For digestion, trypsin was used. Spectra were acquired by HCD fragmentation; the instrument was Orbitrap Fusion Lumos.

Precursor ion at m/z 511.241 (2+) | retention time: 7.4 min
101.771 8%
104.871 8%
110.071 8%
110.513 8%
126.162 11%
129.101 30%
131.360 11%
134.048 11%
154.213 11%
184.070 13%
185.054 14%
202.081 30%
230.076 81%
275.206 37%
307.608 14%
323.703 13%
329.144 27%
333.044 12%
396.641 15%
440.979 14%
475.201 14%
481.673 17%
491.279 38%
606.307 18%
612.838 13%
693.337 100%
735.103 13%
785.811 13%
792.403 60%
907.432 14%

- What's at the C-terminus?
  Lysine [K].

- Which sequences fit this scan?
  NDVSDSEKK
P(correct): 0.99
Alternatives: none

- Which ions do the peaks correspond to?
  {"y6": 693.34, "b2": 230.08, "y7": 792.40, "y4": 491.28, "y2": 275.21, "y1-H2O": 129.10, "a2": 202.08, "b3": 329.14, "y5": 606.31, "y8": 907.43}

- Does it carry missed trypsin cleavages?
  1, after K8.

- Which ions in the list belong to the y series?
  y2, y4, y5, y6, y7 and y8.

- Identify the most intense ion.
  Ion: y6. m/z: 693.337. Corresponds to the last 6 residues (SDSEKK), charge 1+.